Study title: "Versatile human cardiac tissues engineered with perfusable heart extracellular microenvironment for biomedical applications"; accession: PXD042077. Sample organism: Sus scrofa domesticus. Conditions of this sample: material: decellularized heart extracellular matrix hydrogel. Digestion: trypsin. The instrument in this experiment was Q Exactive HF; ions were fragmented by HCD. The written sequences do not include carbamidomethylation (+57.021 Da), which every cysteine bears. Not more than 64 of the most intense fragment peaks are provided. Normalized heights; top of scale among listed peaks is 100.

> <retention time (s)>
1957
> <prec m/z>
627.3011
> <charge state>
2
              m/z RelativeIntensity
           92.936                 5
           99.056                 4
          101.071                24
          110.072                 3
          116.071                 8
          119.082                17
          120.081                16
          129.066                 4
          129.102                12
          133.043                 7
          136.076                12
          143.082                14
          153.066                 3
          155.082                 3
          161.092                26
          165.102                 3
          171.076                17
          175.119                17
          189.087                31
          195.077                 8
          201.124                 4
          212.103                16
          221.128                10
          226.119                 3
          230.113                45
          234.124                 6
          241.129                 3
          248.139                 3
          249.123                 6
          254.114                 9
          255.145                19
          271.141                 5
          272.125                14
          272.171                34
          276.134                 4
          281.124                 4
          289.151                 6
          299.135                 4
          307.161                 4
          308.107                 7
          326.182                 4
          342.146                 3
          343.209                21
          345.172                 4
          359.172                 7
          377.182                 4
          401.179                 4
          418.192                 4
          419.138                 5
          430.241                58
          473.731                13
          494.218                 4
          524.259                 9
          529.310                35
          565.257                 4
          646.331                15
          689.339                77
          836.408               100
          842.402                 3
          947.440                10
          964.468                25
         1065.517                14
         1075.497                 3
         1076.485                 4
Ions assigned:
y1 +R 175.119
y2 +P 272.171
y3 +A 343.209
y4 +S 430.241
y5 +V 529.310
y6 +C 689.339
y6²⁺ 345.172
y7 +F 836.408
y8 +Q 964.468
y9 +T 1065.517
b2 +TS 189.087
b4 +TQ 418.192
b5 +F 565.257
y2-NH3 255.145
y3-NH3 326.182
y8-NH3 947.440
y8-H2O²⁺ 473.731
y9-H2O²⁺ 524.259
b2-H2O 171.076
b3-H2O 272.125
a2 161.092
internal TQ-H2O 212.103
internal TQ 230.113
internal QF-CO 248.139
internal QF 276.134
internal FC 308.107
internal TQF-H2O 359.172
internal TQF 377.182
Imm-Q 101.071
Imm-F 120.081
Imm-C(cam) 133.043
Sequences that fit:
1. TSTQFCVSAPR - 99%
Elemental formula: C52H84N16O18S | Mass error: +0.5 ppm | Intensity explained: 77% | Bond coverage: 9 of 10 | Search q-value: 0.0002 | Measured neutral mass: 1252.588 Da